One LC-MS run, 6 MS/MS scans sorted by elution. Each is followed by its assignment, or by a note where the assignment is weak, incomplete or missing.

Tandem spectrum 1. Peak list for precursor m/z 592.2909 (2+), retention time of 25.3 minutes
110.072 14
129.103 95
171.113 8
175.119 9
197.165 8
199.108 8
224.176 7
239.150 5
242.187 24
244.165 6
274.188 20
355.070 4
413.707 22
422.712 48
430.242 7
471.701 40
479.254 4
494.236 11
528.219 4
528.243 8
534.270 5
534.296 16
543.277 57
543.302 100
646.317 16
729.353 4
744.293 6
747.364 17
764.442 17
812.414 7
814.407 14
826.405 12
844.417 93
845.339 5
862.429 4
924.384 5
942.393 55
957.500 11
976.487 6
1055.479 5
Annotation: y1 +R at 175.119 | y2 +V at 274.188 | y4 +SS[Phospho] at 528.219 | y6 +SE at 744.293 | y7 +T at 845.339 | y8 +P at 942.393 | y8 2+ at 471.701 | y9 +L at 1055.479 | y9 2+ at 528.243 | b2 +KL at 242.187 | y4-H3PO4 at 430.242 | y6-H3PO4 at 646.317 | y7-H3PO4 at 747.364 | y8-H3PO4 at 844.417 | y8-H2O at 924.384 | y8-H3PO4 2+ at 422.712 | y9-H3PO4 at 957.500 | y9-H3PO4 2+ at 479.254 | b2-H2O at 224.176 | b8-H3PO4 at 812.414 | parent-H3PO4 2+ at 543.302 | int PT-CO at 171.113 | int PT at 199.108
Proposed peptide: KLPTSESS[Phospho]VR
Probability: 75%
Other candidates: KLPTSES[Phospho]SVR (confidence 25%)
The site of the modification is ambiguous.

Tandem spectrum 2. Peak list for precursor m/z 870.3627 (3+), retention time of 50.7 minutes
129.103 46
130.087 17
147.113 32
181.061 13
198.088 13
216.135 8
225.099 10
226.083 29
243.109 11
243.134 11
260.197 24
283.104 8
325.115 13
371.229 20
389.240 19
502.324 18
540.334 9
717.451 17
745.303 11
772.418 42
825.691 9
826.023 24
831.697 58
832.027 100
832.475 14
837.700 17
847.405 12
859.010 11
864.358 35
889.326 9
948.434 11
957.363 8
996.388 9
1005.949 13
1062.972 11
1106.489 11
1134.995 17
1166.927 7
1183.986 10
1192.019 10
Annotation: y1 +K at 147.113 | y2 +L at 260.197 | y3 +E at 389.240 | y4 +I at 502.324 | y6 +SK at 717.451 | y7 +D at 832.475 | y20 2+ at 1183.986 | b2 +QN at 243.109 | y1-H2O at 129.103 | y1-NH3 at 130.087 | y3-H2O at 371.229 | y14-H3PO4 2+ at 847.405 | y16-H3PO4 2+ at 948.434 | y17-H3PO4 2+ at 1005.949 | y18-H3PO4 2+ at 1062.972 | y19-H3PO4 2+ at 1106.489 | y20-H3PO4 2+ at 1134.995 | y21-H3PO4 2+ at 1192.019 | b2-H2O at 225.099 | b2-NH3 at 226.083 | b3-NH3 at 283.104 | b9-NH3 at 957.363 | b20-NH3 2+ at 1166.927 | parent-H3PO4 3+ at 837.700 | parent-H2O 3+ at 864.358 | int SK at 216.135 | int IE at 243.134
Proposed peptide: QNGSNDSDRYS[Phospho]DNDEDSKIELK
Probability: 90%
Other candidates: QNGSNDS[Phospho]DRYSDNDEDSKIELK (confidence 5%)
The site of the modification is ambiguous.

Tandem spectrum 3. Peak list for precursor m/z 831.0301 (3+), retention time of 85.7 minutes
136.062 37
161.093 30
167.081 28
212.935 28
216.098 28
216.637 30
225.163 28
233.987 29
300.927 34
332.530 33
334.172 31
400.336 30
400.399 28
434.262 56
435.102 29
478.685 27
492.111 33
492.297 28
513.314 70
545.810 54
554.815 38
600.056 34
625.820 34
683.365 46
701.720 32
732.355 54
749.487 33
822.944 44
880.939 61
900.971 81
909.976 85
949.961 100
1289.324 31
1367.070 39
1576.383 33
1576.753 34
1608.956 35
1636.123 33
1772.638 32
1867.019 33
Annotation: y4 at 513.314 | y7 2+ +PTR at 434.262 | y10 2+ +PGS at 554.815 | y13 2+ +STS[Phospho] at 732.355 | y16 2+ +PSL at 880.939 | y10-H2O 2+ at 545.810 | y13-H3PO4 2+ at 683.365 | a2 at 161.093
Proposed peptide: TSQC[Carbamidomethyl]SS[Phospho]PSLSTS[Phospho]PGSPTRPQIR
Probability: 25%
Other candidates: TSQC[Carbamidomethyl]SS[Phospho]PSLSTSPGS[Phospho]PTRPQIR (confidence 10%); TSQC[Carbamidomethyl]S[Phospho]SPSLSTS[Phospho]PGSPTRPQIR (confidence 5%); TSQC[Carbamidomethyl]SS[Phospho]PSLS[Phospho]TSPGSPTRPQIR (confidence 5%)
The site of the modification is ambiguous.

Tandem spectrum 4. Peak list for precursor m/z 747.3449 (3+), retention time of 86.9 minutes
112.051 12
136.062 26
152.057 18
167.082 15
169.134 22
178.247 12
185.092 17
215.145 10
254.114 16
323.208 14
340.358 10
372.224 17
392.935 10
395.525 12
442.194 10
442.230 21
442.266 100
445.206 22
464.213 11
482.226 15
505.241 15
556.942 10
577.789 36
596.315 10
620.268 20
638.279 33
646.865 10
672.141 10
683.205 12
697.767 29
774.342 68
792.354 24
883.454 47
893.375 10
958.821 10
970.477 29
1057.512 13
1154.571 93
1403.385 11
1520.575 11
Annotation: y4 at 442.266 | y8 at 883.454 | y8 2+ at 442.230 | y9 +S at 970.477 | y10 +S at 1057.512 | y11 +P at 1154.571 | y11 2+ at 577.789 | b3-H3PO4 at 254.114 | b7-H3PO4 at 638.279 | b9-H3PO4 at 792.354 | int PS-H2O at 167.082 | int PS at 185.092 | int PSQE at 442.194 | int PPATD at 482.226
Proposed peptide: SS[Phospho]PPATDPGPVPSSPSQEPPTK
Probability: 50%
Other candidates: S[Phospho]SPPATDPGPVPSSPSQEPPTK (confidence 25%); SSPPAT[Phospho]DPGPVPSSPSQEPPTK (confidence 15%)
The site of the modification is ambiguous.

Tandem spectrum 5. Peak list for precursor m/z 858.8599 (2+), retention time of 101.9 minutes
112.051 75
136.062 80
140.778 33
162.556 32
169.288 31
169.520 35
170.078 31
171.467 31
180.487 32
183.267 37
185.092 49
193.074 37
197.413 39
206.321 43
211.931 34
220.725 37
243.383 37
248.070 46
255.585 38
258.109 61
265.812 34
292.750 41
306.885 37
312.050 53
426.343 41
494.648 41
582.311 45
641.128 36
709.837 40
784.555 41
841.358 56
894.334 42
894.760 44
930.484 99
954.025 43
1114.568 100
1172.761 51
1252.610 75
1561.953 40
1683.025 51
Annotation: y8 at 930.484 | y10 +PS at 1114.568 | b2 +SC[Carbamidomethyl] at 248.070
Proposed peptide: SC[Carbamidomethyl]TSS[Phospho]PSPLNLC[Carbamidomethyl]SAR
Probability: 25%
Other candidates: SC[Carbamidomethyl]TS[Phospho]SPSPLNLC[Carbamidomethyl]SAR (confidence 15%); SC[Carbamidomethyl]T[Phospho]SSPSPLNLC[Carbamidomethyl]SAR (confidence 15%)
The site of the modification is ambiguous.

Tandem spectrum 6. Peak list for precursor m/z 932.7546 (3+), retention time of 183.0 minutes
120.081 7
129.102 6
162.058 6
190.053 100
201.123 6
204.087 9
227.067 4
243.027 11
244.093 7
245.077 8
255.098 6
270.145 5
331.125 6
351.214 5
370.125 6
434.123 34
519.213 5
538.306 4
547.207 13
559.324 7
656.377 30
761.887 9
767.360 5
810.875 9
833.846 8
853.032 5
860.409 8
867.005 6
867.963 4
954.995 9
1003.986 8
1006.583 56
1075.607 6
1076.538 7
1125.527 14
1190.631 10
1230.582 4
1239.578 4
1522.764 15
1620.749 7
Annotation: y5 at 559.324 | y6 +P at 656.377 | y9 +PPR at 1006.583 | y14 2+ at 767.360 | y15 +S at 1620.749 | y15 2+ at 810.875 | y16 2+ +V at 860.409 | y19 2+ +SSL at 1003.986 | y21 2+ +DQ at 1125.527 | y23 2+ +DI at 1239.578 | b1 +[Acetyl]-M[Oxidation] at 190.053 | b3 +ED at 434.123 | b4 +I at 547.207 | y1-H2O at 129.102 | y10-H3PO4 at 1075.607 | y10-H3PO4 2+ at 538.306 | y11-H3PO4 at 1190.631 | y15-H3PO4 at 1522.764 | y15-H3PO4 2+ at 761.887 | y17-H3PO4 2+ at 867.963 | y19-H3PO4 2+ at 954.995 | y21-H3PO4 2+ at 1076.538 | y23-H2O 2+ at 1230.582 | b2-CH4SO at 255.098 | b3-CH4SO at 370.125 | a1 at 162.058 | a4 at 519.213 | int SL at 201.123 | int ED-H2O at 227.067 | int DQ at 244.093 | int ED at 245.077 | int DQS at 331.125 | int PPR at 351.214 | Imm-F at 120.081
Proposed peptide: [Acetyl]-M[Oxidation]EDIDQSSLVSSSADS[Phospho]PPRPPPAFK
Probability: 99%
Other candidates: nothing close

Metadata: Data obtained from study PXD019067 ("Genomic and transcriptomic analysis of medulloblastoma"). The biological material was derived from Mus musculus. The study asks how loss of the nuclear-envelope phosphatase CTDNEP1 drives MYC-amplified medulloblastoma. Label-free phosphoproteomics compared primary cerebellar neural progenitor cells from Ctdnep1 conditional knockout mice with control mice to find candidate CTDNEP1 substrates. Primary cerebellar neural progenitor cells, trypsin digestion, phosphopeptide analysis; nano-LC (EASY-nLC 1200, PepMap C18, 260 min gradient) on Orbitrap Fusion Lumos, data-dependent HCD MS/MS, label-free; PEAKS Studio 8.5. Sample details: material: cerebellar neural progenitor cells (primary culture); extract: phosphopeptides. Digestion of the proteins employed trypsin.